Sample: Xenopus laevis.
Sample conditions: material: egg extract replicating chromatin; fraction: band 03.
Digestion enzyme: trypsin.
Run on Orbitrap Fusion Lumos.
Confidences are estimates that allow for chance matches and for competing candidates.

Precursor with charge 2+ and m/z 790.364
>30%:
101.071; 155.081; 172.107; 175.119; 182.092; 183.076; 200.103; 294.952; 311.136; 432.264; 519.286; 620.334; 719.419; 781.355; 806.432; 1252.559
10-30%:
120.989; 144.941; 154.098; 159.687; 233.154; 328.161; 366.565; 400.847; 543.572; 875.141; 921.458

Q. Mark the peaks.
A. 175.119: y(1) +R; 519.286: y(5); 620.334: y(6) +T; 806.432: y(8) +SV; 921.458: y(9) +D; 1252.559: y(12) +DDT; 200.103: b(2) +QA; 328.161: b(3) +Q; 182.092: b(2)-H2O; 183.076: b(2)-NH3; 311.136: b(3)-NH3; 101.071: a(1); 172.107: a(2); 781.355: precursor-H2O^2

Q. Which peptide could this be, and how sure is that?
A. QAQDDTDSVTSGTVR, 99%

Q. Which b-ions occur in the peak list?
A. b2 and b3.

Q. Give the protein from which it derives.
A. Zinc finger protein 462 (znf462.L, A0A1L8HYI8), residues 571 to 585.

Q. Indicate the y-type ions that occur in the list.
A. y1, y5, y6, y8, y9 and y12.